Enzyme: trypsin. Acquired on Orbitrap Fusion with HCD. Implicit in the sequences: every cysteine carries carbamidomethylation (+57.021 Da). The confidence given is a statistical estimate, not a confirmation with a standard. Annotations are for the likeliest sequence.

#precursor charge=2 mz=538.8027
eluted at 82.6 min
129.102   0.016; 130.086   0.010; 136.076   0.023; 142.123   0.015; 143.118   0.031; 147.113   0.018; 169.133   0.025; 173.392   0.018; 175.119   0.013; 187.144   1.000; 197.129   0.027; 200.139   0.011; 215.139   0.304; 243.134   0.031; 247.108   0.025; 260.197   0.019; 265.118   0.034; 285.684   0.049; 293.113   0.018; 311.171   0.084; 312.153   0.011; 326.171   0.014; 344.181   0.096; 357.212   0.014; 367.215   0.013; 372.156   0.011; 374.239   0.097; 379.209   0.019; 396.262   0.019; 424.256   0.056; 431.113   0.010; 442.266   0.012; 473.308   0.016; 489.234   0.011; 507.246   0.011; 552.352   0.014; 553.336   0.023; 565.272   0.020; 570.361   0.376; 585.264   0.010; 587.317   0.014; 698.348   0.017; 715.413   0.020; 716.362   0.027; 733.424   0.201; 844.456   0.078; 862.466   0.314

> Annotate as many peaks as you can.
147.113 (y(1) +K) | 260.197 (y(2) +L) | 374.239 (y(3) +N) | 473.308 (y(4) +V) | 570.361 (y(5) +P) | 285.684 (y(5)²⁺) | 733.424 (y(6) +Y) | 367.215 (y(6)²⁺) | 862.466 (y(7) +E) | 215.139 (b(2) +TL) | 344.181 (b(3) +E) | 507.246 (b(4) +Y) | 129.102 (y(1)-H2O) | 130.086 (y(1)-NH3) | 357.212 (y(3)-NH3) | 553.336 (y(5)-NH3) | 844.456 (y(7)-H2O) | 197.129 (b(2)-H2O) | 326.171 (b(3)-H2O) | 489.234 (b(4)-H2O) | 187.144 (a(2)) | 243.134 (internal LE) | 265.118 (internal EY-CO) | 293.113 (internal EY) | 311.171 (internal PVN) | 424.256 (internal PVNL) | 136.076 (immonium Y)

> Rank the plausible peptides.
TLEYPVNLK
Probability: 99%

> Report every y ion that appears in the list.
y1, y2, y3, y4, y5, y6 and y7.

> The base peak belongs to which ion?
It is a(2) at m/z 187.144: the first 2 residues (TL), charge 1+, minus CO.

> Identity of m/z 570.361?
For m/z 570.361, the assignment is y(5): the last 5 residues (PVNLK), charge 1+.

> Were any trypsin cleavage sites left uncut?
No, none.